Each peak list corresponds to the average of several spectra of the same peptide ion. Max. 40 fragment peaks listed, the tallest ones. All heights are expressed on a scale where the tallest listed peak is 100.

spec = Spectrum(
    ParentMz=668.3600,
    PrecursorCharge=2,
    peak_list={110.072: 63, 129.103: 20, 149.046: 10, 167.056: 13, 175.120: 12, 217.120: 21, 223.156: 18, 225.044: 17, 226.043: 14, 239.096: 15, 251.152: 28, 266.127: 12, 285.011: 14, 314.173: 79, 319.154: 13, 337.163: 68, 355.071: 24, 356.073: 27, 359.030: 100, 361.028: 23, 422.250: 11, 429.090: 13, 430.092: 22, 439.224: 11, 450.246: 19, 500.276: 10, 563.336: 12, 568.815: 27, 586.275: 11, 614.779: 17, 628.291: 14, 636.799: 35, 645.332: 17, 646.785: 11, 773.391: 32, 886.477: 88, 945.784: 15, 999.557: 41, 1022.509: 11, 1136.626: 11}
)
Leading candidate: AQHILQGEQGVR
Certainty: firm, 99%
PTMs: none
Elemental formula: C56H94N20O18
Explained intensity: 48%
Backbone bonds with an ion: 7 of 11
Residues the ladder does not order: A1-Q2, G7-E8, Q9-V11
Marked peaks: 175.120: y1, 645.332: y6, 773.391: y7, 886.477: y8, 999.557: y9, 500.276: y9^2, 1136.626: y10, 568.815: y10^2, 337.163: b3, 450.246: b4, 563.336: b5, 439.224: b8^2, 319.154: b3-H2O, 422.250: a4, 223.156: internal HI-CO, 251.152: internal HI, 266.127: internal QH, 110.072: imm. H

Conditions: The sample derives from Escherichia coli. Fragmentation type: HCD.